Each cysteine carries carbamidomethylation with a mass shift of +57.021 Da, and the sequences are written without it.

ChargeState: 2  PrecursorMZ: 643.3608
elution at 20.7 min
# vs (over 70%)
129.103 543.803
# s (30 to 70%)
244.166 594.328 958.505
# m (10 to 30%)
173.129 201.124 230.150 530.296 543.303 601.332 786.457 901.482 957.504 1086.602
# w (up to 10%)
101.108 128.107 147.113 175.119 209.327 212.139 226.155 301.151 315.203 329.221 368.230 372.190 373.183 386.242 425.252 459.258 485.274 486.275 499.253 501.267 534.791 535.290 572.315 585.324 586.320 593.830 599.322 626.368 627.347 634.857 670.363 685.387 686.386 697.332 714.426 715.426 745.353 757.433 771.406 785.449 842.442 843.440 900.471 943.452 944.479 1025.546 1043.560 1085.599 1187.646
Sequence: VTKGDALAAGSAPK
Probability: 0.99
Mods: none; Molecular formula: C55H96N16O19; Calculated mass: 1284.7038 Da; Precursor error: +2.6 ppm; Bonds covered: 11 of 13; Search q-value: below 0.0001; Residues the ladder does not order: A6-L7, G10-S11
Assigned peaks: immonium K (101.108) | y1-H2O (129.103) | y1 (147.113) | a2 (173.129) | b2 (201.124) | y2-H2O (226.155) | y2 (244.166) | internal KGD (301.151) | y3 (315.203) | b3 (329.221) | b4-H2O (368.230) | internal KGDA (372.190) | b4 (386.242) | y5 (459.258) | b5 (501.267) | y6 (530.296) | y12-NH3++ (534.791) | y12++ (543.303) | y13++ (593.830) | y7 (601.332) | b7 (685.387) | y9 (785.449) | y10 (900.471) | y11 (957.504) | y12 (1085.599)

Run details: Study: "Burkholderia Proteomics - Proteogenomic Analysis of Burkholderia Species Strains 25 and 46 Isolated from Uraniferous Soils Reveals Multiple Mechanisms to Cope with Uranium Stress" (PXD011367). The sample material stems from Burkholderia sp. H5.7(2011). Two Burkholderia strains isolated from uranium-contaminated soil were grown in microcosms with or without uranyl nitrate to study how they cope with uranium stress. Cell proteomes from treated and untreated cultures at day 1, the time of maximum uranium depletion, were compared by label-free shotgun proteomics alongside genome sequencing. Experimental condition: strain: SRS-46; genome: SAMN08567954; material: cells; treatment: untreated (no uranium); dose: 0 µM uranium; time: 1 day; medium: 4 M medium with 0.04% yeast extract. The peptides result from digestion with trypsin. Instrument: Q Exactive.